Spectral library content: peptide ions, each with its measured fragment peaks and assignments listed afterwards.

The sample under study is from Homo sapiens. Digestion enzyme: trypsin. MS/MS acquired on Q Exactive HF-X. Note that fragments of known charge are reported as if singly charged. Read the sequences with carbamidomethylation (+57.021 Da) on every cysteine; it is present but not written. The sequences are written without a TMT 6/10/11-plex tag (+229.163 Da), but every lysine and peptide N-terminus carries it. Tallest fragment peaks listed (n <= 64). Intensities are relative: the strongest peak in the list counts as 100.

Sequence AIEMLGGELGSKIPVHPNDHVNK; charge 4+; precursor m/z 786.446
{110.07, 14}(imm. H) {120.08, 3} {136.08, 2} {175.12, 12} {187.14, 4} {230.17, 23}(tag ion)
{248.18, 3} {273.21, 3}(a1) {301.21, 6}(b1) {327.13, 3}(int PND) {376.28, 7}(y1) {388.24, 2}
{414.29, 2}(b2) {451.27, 3} {464.19, 3}(int HPND) {490.32, 14}(y2) {543.33, 4}(b3) {563.26, 2}(int PNDHV)
{589.39, 8}(y3) {615.40, 3}(int LGSK) {662.33, 5} {674.38, 5}(b4) {726.45, 11}(y4) {748.38, 3}
{781.08, 4} {840.94, 3} {841.47, 3}(y5) {843.47, 3} {955.52, 4}(y6) {986.51, 2}
{1011.54, 2} {1030.54, 5}(b8) {1035.54, 3}(y7-NH3) {1035.63, 2} {1052.57, 29}(y7) {1065.54, 3}
{1100.60, 3} {1101.08, 5} {1165.68, 13} {1171.62, 2}(y8-H2O) {1194.57, 3} {1419.75, 3}
{1501.89, 3} {1571.89, 22}(precursor++) {1644.94, 10}(b12) {1730.03, 3}(a13) {1758.03, 17}(b13) {1784.92, 2}
{1886.11, 4} {1907.97, 7} {1926.15, 3}(a15) {1954.14, 13}(b15) {2058.04, 4} {2063.21, 4}(a16)
{2091.21, 6}(b16) {2184.09, 6} {2202.10, 32} {2295.30, 6} {2314.29, 5} {2358.22, 100}
{2417.33, 5}(b19) {2554.38, 2}(b20) {2985.64, 6} {3125.74, 5}
Probability: 99%

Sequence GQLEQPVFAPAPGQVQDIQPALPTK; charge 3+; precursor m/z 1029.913
{101.07, 4}(imm. Q) {110.07, 2} {120.08, 5}(imm. F) {141.10, 4}(int AP-CO) {169.10, 13}(int AP) {169.13, 6}(int PV-CO)
{172.11, 5} {197.13, 4}(int PV) {228.13, 3}(int QV) {230.17, 11}(tag ion) {244.09, 3}(int QD) {255.15, 4}
{282.18, 4}(int PAL) {283.14, 38}(int PGQ) {343.16, 5}(int VQD) {344.20, 2}(int PVF) {354.21, 6} {357.18, 4}(int QDI)
{376.28, 14}(y1) {382.21, 15}(int PGQV) {399.23, 3} {415.25, 6}(b2) {451.23, 6}(int PAPGQ) {477.32, 3}(y2)
{493.24, 2} {500.34, 3}(a3) {510.27, 8}(int PGQVQ) {528.34, 8}(b3) {550.30, 3}(int PAPGQV) {570.38, 2}
{573.38, 3} {574.38, 100}(y3) {607.28, 2} {608.27, 4} {625.29, 24}(int PGQVQD) {629.38, 2}(a4)
{657.38, 23}(b4) {674.41, 4} {687.46, 15}(y4) {710.38, 3} {738.38, 4} {757.44, 7}(a5)
{758.50, 5}(y5) {785.44, 60}(b5) {793.38, 5} {855.55, 68}(y6) {866.44, 7} {882.49, 9}(b6)
{953.56, 8}(a7) {965.60, 7}(y7-H2O) {966.58, 11}(y7-NH3) {981.56, 30}(b7) {983.61, 8}(y7) {1034.53, 2}
{1096.70, 4}(y8) {1100.63, 7}(a8) {1128.63, 34}(b8) {1171.67, 3}(a9) {1199.66, 42}(b9) {1211.72, 3}(y9)
{1296.72, 3}(b10) {1339.77, 7}(a11) {1367.75, 21}(b11) {1720.98, 3}(y14)
Probability: 99%

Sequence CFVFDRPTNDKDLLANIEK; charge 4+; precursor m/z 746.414
{120.08, 3}(imm. F) {173.15, 2} {176.16, 2} {200.14, 2} {230.17, 21}(tag ion) {329.18, 2}
{362.21, 2}(a1) {376.28, 12}(y1) {390.20, 6}(b1) {487.31, 2}(y2-H2O) {505.32, 17}(y2) {537.27, 4}(b2)
{618.40, 7}(y3) {636.34, 7}(b3) {715.42, 2}(y4-NH3) {732.45, 8}(y4) {803.48, 11}(y5) {899.44, 5}
{916.57, 3}(y6) {1026.54, 3}(a6) {1029.65, 6}(y7) {1037.51, 3}(b6-NH3) {1054.53, 9}(b6) {1056.57, 3}
{1409.72, 1} {1481.71, 14}(b10) {1501.93, 8}(y9) {1795.86, 10} {1798.87, 7} {1855.98, 2}
{1882.00, 3} {1909.95, 2} {1929.10, 9}(y13) {1936.96, 3}(b12-NH3) {1953.99, 48}(b12) {2023.03, 3}
{2026.04, 2} {2050.04, 2}(b13-NH3) {2067.07, 11}(b13) {2085.21, 8}(y14) {2093.07, 2} {2152.16, 11}(a14)
{2180.16, 15}(b14) {2207.11, 2} {2223.21, 2}(a15) {2251.19, 10}(b15) {2337.24, 3}(a16) {2347.20, 3}
{2365.24, 21}(b16) {2450.33, 2}(a17) {2478.32, 4}(b17) {2593.44, 2}(y18) {2607.36, 5}(b18) {2625.38, 3}
{2667.38, 6} {2673.40, 5} {2753.47, 5} {2781.48, 2} {2808.48, 13} {2825.51, 57}
{2922.59, 2} {2938.61, 2} {2965.61, 14} {2982.63, 100}(precursor)
Probability: 99%

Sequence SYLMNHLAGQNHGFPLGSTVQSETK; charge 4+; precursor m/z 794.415
{101.07, 1}(imm. Q) {110.07, 6}(imm. H) {183.15, 1} {230.17, 8}(tag ion) {268.17, 1}(int PLG) {301.24, 2}
{329.24, 3} {376.28, 9}(y1) {458.28, 5} {477.32, 4}(y2) {489.36, 2} {531.33, 1}
{559.33, 5} {560.40, 2} {593.35, 1}(b3) {606.37, 2}(y3) {693.40, 6}(y4) {712.32, 1}
{724.39, 1}(b4) {803.45, 1}(y5-H2O) {804.43, 2}(y5-NH3) {821.46, 3}(y5) {838.43, 5}(b5) {899.51, 1}
{920.52, 1}(y6) {947.50, 2}(a6) {975.49, 6}(b6) {1028.55, 1} {1029.62, 5} {1088.58, 2}(b7)
{1099.59, 3} {1130.67, 2} {1159.62, 1}(b8) {1212.68, 2} {1259.71, 3} {1429.82, 3}
{1432.82, 8} {1459.74, 2} {1525.95, 1} {1543.92, 2} {1570.94, 3} {1588.95, 100}
{1595.80, 2}(b12) {1652.82, 8}(b13) {1755.87, 1} {1772.89, 5} {1782.86, 1}(b14-NH3) {1799.88, 10}(b14)
Probability: 99%

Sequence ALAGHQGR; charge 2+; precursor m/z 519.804
{101.07, 4}(imm. Q) {110.07, 73}(imm. H) {112.09, 9}(imm. R-NH3) {115.09, 4} {149.05, 8} {150.04, 2}
{158.09, 12}(y1-NH3) {167.06, 21} {168.06, 6} {173.15, 3} {175.12, 31}(y1) {223.16, 4}
{225.04, 4} {230.17, 27}(tag ion) {239.09, 3} {258.11, 2} {266.12, 4}(int AGH) {273.21, 5}(a1)
{281.05, 5} {299.06, 39} {300.06, 45} {301.21, 10}(b1) {318.12, 6} {326.21, 5}
{335.15, 50} {340.21, 5}(b5++) {344.98, 9} {345.98, 15} {348.72, 5} {359.03, 4}
{360.03, 7} {376.28, 3} {393.54, 2} {401.84, 2} {414.29, 6}(b2) {416.04, 3}
{431.25, 3} {485.33, 5}(b3) {491.79, 2} {542.35, 19}(b4) {552.23, 7} {577.31, 3}
{587.30, 3} {589.30, 2} {605.31, 6} {606.31, 11} {625.32, 5}(y6) {651.41, 5}(a5)
{660.35, 6} {665.31, 4} {666.31, 4} {679.41, 4}(b5) {688.35, 4} {689.35, 9}
{738.40, 8}(y7) {755.35, 2} {798.41, 8} {809.44, 5} {864.45, 3} {880.47, 20}
{882.48, 11} {884.48, 12} {1037.55, 6} {1038.60, 100}(precursor)
Probability: 95%